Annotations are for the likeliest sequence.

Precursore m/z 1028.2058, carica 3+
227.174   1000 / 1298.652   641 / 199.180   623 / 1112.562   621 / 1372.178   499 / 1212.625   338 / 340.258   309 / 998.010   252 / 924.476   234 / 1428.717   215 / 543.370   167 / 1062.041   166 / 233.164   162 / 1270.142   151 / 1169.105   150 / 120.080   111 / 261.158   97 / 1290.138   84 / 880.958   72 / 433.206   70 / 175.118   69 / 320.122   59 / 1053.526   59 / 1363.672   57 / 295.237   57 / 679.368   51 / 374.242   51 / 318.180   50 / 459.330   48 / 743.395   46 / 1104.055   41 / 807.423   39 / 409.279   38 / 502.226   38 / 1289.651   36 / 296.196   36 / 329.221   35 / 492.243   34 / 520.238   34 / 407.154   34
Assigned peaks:
175.12,y1
543.37,y4
679.37,y13^2
743.40,y14^2
807.42,y15^2
880.96,y16^2
924.48,y17^2
998.01,y18^2
1062.04,y19^2
1112.56,y20^2
1169.11,y21^2
1212.63,y22^2
1270.14,y23^2
1298.65,y24^2
1372.18,y25^2
1428.72,y26^2
227.17,b2
340.26,b3
1053.53,y19-17^2
1104.06,y20-17^2
1290.14,y24-17^2
1363.67,y25-17^2
199.18,a2
233.16,internal-LF-28
261.16,internal-LF
318.18,internal-LFG
320.12,internal-FGD
374.24,internal-LLF
407.15,internal-FGDS
433.21,internal-LFGD
120.08,F immonium
Rank 1: LLLFGDSITQFSFQQGGWGASLADRLVR
ID confidence: firm, 99%
Chemical formula: C141H216N38O40
Calculated mass: 3081.6036 Da
Matched intensity: 95%
Protein: Isoamyl acetate-hydrolyzing esterase 1 homolog (IAH1, Q2TAA2)
Protein positions: 18-45
Organism: Homo sapiens
Measured neutral mass: 3081.596 Da
Order not shown by the fragments: G16-D24, R25-V27

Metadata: The sample analysed here came from Homo sapiens. Enzyme: trypsin. Spectra were acquired by HCD fragmentation.